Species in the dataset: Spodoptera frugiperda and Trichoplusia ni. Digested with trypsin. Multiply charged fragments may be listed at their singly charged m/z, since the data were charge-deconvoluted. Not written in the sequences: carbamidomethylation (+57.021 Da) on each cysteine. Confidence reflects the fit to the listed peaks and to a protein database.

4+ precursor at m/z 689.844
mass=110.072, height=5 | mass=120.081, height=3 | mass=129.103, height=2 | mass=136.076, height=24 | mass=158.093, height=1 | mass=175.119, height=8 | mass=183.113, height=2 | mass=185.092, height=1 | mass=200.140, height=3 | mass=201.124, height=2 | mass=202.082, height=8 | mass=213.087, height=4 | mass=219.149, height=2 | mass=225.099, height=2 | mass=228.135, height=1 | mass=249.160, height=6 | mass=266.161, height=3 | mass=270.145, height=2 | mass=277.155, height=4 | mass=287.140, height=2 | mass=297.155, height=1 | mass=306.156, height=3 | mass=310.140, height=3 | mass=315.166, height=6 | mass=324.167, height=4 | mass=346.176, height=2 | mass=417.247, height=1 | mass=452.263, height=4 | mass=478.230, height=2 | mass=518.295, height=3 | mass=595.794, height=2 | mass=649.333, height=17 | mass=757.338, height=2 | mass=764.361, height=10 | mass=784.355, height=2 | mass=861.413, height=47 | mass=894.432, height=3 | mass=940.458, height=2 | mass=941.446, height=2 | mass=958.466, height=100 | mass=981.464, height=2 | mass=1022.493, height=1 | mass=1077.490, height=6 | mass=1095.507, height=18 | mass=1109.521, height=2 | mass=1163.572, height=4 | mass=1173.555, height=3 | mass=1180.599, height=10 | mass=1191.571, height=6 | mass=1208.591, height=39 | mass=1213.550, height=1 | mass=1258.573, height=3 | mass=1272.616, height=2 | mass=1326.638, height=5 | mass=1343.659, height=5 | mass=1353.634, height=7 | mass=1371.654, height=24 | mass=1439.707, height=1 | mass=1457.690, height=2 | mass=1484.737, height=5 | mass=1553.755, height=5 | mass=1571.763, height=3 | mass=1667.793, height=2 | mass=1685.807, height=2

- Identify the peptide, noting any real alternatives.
  VSHKPDTESNLYISNLPPDMTLER
Reliability: 0.99

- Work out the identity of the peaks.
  [(175.119, "y_1"), (417.247, "y_3"), (518.295, "y_4"), (649.333, "y_5"), (764.361, "y_6"), (861.413, "y_7"), (958.466, "y_8"), (1272.616, "y_11"), (324.167, "b_3"), (452.263, "b_4"), (894.432, "b_8"), (981.464, "b_9"), (1095.507, "b_10"), (1208.591, "b_11"), (1371.654, "b_12"), (1484.737, "b_13"), (1571.763, "b_14"), (1685.807, "b_15"), (158.093, "y_1-NH3"), (940.458, "y_8-H2O"), (941.446, "y_8-NH3"), (306.156, "b_3-H2O"), (1077.490, "b_10-H2O"), (1191.571, "b_11-NH3"), (595.794, "b_11-H2O²⁺"), (1353.634, "b_12-H2O"), (1553.755, "b_14-H2O"), (1667.793, "b_15-H2O"), (1180.599, "a_11"), (1343.659, "a_12"), (183.113, "int. IS-H2O"), (185.092, "int. PD-CO"), (200.140, "int. NL-CO"), (201.124, "int. IS"), (202.082, "int. SN"), (213.087, "int. PD"), (225.099, "int. SH"), (228.135, "int. NL"), (249.160, "int. LY-CO"), (266.161, "int. HK"), (277.155, "int. LY"), (297.155, "int. SNL-H2O"), (310.140, "int. PPD"), (315.166, "int. SNL"), (478.230, "int. SNLY"), (110.072, "immonium H"), (136.076, "immonium Y")]

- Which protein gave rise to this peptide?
  ELAV-like protein 1 (LOC118267437, A0A9R0EJ76, Spodoptera frugiperda), residues 97 to 120; number of other genes with the same peptide: 2.